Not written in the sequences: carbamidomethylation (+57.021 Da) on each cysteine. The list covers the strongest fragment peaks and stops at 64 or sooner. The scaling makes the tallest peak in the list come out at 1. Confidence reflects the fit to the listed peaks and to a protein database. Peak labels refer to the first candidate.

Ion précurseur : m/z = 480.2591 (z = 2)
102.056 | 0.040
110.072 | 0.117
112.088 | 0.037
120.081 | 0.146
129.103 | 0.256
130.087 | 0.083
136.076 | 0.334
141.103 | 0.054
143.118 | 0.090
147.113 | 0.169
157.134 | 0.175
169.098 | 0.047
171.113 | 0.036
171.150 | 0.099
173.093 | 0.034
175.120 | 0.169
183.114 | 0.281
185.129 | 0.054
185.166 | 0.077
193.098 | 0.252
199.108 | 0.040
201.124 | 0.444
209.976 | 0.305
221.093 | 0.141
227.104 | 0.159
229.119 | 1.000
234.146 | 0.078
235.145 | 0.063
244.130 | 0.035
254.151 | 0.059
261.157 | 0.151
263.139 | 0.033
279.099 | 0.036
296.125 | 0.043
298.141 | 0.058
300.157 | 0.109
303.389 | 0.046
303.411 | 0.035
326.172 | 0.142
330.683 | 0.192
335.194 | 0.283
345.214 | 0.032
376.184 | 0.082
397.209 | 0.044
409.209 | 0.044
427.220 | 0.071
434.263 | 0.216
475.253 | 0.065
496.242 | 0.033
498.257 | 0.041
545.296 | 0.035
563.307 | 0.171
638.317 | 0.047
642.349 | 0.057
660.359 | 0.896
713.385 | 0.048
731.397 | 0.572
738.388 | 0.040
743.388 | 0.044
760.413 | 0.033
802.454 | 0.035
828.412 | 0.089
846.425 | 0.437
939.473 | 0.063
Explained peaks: b2 at 229.119; y6 at 660.359; y7 at 731.397; a2 at 201.124; y8 at 846.425; y3 at 335.194; y1-H2O at 129.103; y4 at 434.263; y6(2+) at 330.683; y5 at 563.307; y1 at 147.113; internal PE at 227.104; internal PEV at 326.172; b3 at 300.157; y8-H2O at 828.412; y1-NH3 at 130.087; y2 at 234.146; internal PEVT at 427.220; internal APE at 298.141; y6-H2O at 642.349; internal AP-CO at 141.103; y7-H2O at 713.385; internal AP at 169.098; b4 at 397.209; E immonium at 102.056; internal PE-CO at 199.108; y5-H2O at 545.296
Best candidate: LDAPEVTSK
Confidence in the match: secure
Other possibilities: none found
Modified residues: none
Molecular formula: C41H70N10O16
Mass error: +6.8 ppm
Bonds covered: 8 of 8
Order not fixed by the main ion series: none

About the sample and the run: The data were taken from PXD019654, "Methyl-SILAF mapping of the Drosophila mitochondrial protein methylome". Sample organism: Drosophila melanogaster. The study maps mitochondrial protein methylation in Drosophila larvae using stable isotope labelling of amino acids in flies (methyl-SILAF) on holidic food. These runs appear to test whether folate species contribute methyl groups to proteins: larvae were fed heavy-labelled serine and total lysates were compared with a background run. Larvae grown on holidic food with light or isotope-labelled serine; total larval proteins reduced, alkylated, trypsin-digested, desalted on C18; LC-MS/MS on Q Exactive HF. The enzyme used for digestion was trypsin. MS/MS fragmentation: HCD.